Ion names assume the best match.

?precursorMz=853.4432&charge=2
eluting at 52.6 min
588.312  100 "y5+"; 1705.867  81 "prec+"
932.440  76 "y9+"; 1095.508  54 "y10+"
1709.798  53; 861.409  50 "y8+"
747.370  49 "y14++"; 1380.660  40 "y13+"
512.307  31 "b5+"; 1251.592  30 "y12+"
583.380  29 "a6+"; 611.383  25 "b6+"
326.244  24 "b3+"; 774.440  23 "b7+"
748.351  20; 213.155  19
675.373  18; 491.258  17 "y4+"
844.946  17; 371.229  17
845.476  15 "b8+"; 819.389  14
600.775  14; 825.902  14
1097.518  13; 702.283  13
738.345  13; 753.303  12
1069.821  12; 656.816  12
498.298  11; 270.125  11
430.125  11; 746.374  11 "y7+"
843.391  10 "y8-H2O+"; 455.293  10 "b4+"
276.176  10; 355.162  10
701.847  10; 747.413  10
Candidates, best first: {"VILEGVYADGTPNTTR": 0.99}
Formula: C74H120N20O26
Theoretical neutral mass: 1704.8683 Da
Precursor mass error: +2.1 ppm
Intensity explained: 67%
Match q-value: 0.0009
Observed mass: 1704.872 Da

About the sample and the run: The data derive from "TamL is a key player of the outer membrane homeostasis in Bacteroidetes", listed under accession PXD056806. The sample was prepared from Flavobacterium johnsoniae. The sample: medium: CYE medium. Enzyme used for proteolysis: trypsin. Note that the instrument was timsTOF Pro.